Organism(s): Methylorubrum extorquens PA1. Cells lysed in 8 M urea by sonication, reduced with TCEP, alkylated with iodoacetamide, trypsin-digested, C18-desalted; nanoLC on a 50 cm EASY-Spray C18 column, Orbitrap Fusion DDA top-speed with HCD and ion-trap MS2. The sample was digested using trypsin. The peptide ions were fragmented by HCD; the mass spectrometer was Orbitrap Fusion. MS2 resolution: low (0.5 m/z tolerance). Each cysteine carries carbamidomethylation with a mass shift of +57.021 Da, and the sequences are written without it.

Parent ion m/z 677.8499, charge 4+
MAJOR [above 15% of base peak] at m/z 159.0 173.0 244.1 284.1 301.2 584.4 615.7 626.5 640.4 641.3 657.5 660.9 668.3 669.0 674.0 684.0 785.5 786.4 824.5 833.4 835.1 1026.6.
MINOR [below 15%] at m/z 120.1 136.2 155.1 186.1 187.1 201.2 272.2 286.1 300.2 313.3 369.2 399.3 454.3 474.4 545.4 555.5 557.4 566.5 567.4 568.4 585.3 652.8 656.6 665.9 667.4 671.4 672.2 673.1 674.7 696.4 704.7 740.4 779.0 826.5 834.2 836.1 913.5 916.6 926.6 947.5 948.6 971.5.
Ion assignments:
399.3 → y3
585.3 → y5
785.5 → y7
913.5 → y8
1026.6 → y9
640.4 → y12++
684.0 → y13++
740.4 → y14++
926.6 → y17++
186.1 → b2
301.2 → b3
584.4 → b6
696.4 → y6-H2O
454.3 → b5-NH3
284.1 → y2 or b3-NH3
567.4 → b6-NH3 or y5-H2O
159.0 → imm. W
Peptide: ANDLGIICSVWLSPGVIQAESVDHK - 0.99
Modifications: only the fixed ones | Intensity explained: 40% | Bond coverage: 12 of 24 | Organism: Methylorubrum extorquens | Neutral mass: 2707.370 Da